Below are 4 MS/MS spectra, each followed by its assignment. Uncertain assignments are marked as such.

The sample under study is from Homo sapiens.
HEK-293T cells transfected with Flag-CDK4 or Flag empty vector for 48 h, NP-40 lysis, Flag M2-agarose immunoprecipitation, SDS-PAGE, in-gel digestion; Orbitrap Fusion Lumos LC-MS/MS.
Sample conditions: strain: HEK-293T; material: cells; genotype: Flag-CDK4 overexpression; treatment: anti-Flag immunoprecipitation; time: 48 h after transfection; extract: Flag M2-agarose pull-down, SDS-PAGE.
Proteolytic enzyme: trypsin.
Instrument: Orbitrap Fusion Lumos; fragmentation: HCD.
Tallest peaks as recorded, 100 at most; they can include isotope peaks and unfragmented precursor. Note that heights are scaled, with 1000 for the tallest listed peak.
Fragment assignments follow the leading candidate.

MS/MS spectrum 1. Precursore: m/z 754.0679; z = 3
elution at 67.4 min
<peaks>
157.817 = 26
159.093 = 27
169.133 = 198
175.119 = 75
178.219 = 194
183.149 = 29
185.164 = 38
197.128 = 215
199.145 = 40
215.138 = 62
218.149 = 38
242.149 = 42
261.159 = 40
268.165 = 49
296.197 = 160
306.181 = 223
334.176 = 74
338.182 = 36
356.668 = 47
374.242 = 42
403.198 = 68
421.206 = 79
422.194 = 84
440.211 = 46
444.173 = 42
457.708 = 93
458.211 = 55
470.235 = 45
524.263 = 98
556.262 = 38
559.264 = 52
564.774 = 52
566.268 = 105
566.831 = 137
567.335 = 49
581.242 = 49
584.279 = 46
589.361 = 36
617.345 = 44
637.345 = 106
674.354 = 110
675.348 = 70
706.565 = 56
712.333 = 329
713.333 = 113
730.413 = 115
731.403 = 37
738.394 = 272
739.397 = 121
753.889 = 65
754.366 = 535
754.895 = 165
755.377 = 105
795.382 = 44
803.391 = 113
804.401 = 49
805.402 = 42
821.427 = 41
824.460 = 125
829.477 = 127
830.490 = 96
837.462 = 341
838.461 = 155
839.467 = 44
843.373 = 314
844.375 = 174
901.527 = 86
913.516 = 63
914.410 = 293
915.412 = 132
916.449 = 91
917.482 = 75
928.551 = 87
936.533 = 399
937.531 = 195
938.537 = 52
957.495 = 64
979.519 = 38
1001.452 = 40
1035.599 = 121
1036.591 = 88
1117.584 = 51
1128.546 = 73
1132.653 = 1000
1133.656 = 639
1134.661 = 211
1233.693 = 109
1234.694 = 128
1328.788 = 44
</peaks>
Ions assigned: 175.119 y1 +R, 338.182 y2 +Y, 524.263 y3 +W, 637.345 y4 +L, 738.394 y5 +T, 837.462 y6 +V, 936.533 y7 +V, 1035.599 y8 +V, 1132.653 y9 +P, 566.831 y9++, 1233.693 y10 +T, 617.345 y10++, 334.176 b2 +(cam)-IY, 421.206 b3 +S, 584.279 b4 +Y, 712.333 b5 +Q, 843.373 b6 +M, 914.410 b7 +A, 1128.546 b9 +LT, 1328.788 y11-H2O, 403.198 b3-H2O, 566.268 b4-H2O, 306.181 a2, 169.133 internal PV-CO, 197.128 internal PV, 199.145 internal VV, 215.138 internal LT, 296.197 internal PVV, 159.093 W immonium, 567.335 y9++ iso1, 713.333 b5 iso1, 739.397 y5 iso1, 838.461 y6 iso1, 839.467 y6 iso2, 844.375 b6 iso1, 915.412 b7 iso1, 937.531 y7 iso1, 938.537 y7 iso2, 1133.656 y9 iso1, 1134.661 y9 iso2, 1234.694 y10 iso1
Candidates, best first: {"(cam)-IYSYQMALTPVVVTLWYR": "70%"}

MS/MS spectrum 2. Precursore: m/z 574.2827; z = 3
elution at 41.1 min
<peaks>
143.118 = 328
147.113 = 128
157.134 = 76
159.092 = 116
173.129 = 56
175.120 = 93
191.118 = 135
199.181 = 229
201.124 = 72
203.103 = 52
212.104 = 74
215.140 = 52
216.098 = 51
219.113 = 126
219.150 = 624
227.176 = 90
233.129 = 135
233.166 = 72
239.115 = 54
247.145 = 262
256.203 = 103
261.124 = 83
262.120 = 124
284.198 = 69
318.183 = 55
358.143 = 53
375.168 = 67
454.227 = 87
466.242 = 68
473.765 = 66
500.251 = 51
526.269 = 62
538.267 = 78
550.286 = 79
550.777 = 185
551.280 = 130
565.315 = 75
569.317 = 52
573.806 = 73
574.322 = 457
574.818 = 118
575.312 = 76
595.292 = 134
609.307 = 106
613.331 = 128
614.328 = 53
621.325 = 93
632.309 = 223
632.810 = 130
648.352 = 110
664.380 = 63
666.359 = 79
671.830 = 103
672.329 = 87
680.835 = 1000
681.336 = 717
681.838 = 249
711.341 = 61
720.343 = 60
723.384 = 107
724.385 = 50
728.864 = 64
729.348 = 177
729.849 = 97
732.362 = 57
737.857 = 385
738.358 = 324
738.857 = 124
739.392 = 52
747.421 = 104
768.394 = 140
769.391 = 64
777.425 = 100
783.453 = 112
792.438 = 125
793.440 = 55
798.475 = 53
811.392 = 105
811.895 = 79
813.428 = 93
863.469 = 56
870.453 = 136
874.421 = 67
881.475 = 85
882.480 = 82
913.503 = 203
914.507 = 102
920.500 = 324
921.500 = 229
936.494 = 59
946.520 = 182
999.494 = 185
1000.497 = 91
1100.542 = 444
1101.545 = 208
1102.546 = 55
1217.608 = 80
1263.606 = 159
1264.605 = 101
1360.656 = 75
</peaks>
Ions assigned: 175.120 y1 +R, 595.292 y4 +E(cam)FS, 723.384 y5 +K, 870.453 y6 +F, 999.494 y7 +E, 500.251 y7++, 1100.542 y8 +T, 550.777 y8++, 1263.606 y9 +Y, 632.309 y9++, 1360.656 y10 +P, 680.835 y10++, 454.227 y10+++, 737.857 y11++ +N, 811.392 y12++ +F, 247.145 b2 +VF, 671.830 y10-H2O++, 729.348 y11-NH3++, 219.150 a2, 212.104 internal NP, 233.129 internal PY-CO, 261.124 internal PY, 262.120 internal FN, 375.168 internal NPY, 609.307 internal FKE(cam)F, 551.280 y8++ iso1, 632.810 y9++ iso1, 672.329 y10-H2O++ iso1, 681.336 y10++ iso1, 681.838 y10++ iso2, 724.385 y5 iso1, 729.849 y11-NH3++ iso1, 738.358 y11++ iso1, 738.857 y11++ iso2, 811.895 y12++ iso1, 1000.497 y7 iso1, 1101.545 y8 iso1, 1102.546 y8 iso2, 1264.605 y9 iso1
Candidates, best first: {"VFNPYTEFKE(cam)FSR": "55%", "VFNPYTE(cam)FKEFSR": "15%", "VFNPYTEFK(cam)EFSR": "5%"}
Same sequence; the site is what is uncertain.

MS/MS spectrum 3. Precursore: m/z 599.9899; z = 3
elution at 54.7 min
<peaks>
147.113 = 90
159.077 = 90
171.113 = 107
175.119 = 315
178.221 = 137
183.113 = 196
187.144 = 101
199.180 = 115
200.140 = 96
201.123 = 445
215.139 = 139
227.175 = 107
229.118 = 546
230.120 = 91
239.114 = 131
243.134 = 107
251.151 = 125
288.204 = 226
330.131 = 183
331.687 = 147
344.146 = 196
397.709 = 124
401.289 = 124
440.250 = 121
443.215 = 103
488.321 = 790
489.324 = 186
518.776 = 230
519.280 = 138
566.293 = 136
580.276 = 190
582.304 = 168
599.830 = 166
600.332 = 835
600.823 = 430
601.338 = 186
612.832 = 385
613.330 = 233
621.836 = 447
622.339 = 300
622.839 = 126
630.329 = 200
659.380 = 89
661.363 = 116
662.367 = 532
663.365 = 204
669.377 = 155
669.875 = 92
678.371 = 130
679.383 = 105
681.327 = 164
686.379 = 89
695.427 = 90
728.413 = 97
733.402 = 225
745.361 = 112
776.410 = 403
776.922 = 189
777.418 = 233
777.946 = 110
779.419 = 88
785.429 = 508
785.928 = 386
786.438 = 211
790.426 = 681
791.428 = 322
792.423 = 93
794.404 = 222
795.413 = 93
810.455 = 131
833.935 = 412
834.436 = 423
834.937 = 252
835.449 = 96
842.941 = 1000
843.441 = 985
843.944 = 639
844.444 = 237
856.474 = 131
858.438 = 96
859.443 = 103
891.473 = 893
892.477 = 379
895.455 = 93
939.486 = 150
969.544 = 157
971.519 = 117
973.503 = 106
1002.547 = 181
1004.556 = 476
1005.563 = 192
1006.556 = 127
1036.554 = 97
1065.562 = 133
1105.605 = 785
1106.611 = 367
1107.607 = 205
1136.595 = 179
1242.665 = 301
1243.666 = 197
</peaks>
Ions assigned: no assignments
Candidates, best first: no peptide assigned

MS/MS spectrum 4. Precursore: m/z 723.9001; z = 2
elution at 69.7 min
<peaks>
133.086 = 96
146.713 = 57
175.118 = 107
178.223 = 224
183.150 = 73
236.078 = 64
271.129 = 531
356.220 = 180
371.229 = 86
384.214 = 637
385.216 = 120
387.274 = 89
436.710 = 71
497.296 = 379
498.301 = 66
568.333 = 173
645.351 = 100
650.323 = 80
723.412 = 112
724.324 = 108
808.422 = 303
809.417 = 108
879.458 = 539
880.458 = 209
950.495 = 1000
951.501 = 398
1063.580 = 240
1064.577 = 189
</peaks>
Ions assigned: 175.118 y1 +R, 387.274 y3 +VI, 645.351 y5 +EE, 808.422 y6 +Y, 879.458 y7 +A, 950.495 y8 +A, 1063.580 y9 +L, 271.129 b2 +(fo)-LE, 384.214 b3 +L, 497.296 b4 +L, 568.333 b5 +A, 498.301 y4-H2O, 356.220 a3, 385.216 b3 iso1, 880.458 y7 iso1, 951.501 y8 iso1, 1064.577 y9 iso1
Candidates, best first: {"(fo)-LELLAAYEEVIR": "90%"}
Modifications: formylation on the N-terminus
Share of listed intensity explained: 83%
Order not shown by the fragments: L1-E2, V10-I11